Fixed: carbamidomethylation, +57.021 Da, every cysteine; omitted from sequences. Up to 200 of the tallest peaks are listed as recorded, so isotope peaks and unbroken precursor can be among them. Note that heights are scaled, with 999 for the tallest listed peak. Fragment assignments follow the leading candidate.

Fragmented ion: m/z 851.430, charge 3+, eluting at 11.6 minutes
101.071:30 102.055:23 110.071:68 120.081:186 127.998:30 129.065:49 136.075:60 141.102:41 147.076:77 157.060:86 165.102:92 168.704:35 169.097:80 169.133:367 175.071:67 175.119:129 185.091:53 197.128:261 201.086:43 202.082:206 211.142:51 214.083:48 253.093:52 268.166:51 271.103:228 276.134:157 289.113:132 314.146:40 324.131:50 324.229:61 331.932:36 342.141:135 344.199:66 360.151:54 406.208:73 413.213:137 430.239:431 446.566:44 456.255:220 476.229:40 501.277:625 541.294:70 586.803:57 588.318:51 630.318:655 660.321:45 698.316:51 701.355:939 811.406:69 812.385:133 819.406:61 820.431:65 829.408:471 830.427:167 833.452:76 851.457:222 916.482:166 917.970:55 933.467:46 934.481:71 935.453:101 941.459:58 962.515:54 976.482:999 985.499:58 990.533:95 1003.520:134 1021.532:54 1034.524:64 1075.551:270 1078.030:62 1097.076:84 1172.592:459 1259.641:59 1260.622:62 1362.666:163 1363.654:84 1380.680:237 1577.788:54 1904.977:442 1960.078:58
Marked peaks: 175.119 = y1+, 430.239 = y4+, 501.277 = y5+, 630.318 = y6+, 701.355 = y7+, 829.408 = y8+, 976.482 = y9+, 1075.551 = y10+, 1172.592 = y11+, 586.803 = y11++, 1259.641 = y12+, 935.453 = y18++, 1097.076 = y21++, 202.082 = b2+, 289.113 = b3+, 360.151 = b4+, 820.431 = b8+, 990.533 = b10+, 1380.680 = b14+, 413.213 = y4-NH3+, 811.406 = y8-H2O+, 812.385 = y8-NH3+, 406.208 = y8-H2O++, 271.103 = b3-H2O+, 342.141 = b4-H2O+, 1362.666 = b14-H2O+, 141.102 = int AP-CO, 169.097 = int AP, 169.133 = int PV-CO, 185.091 = int SP, 197.128 = int PV, 201.086 = int AE, 211.142 = int PL, 276.134 = int FQ, 324.229 = int PLI, 344.199 = int PVF, 101.071 = imm. Q, 102.055 = imm. E, 110.071 = imm. H, 120.081 = imm. F
Suggested sequence: SNSAPLIHGLSDTSPVFQAEAPSAR (0.99)
Mods: none
Stretches of unproven order: S1-N2, P5-I7, G9-L10, S11-T13, P22-A24

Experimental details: The protein sample was treated with trypsin for digestion. MS/MS acquired on Orbitrap Fusion Lumos.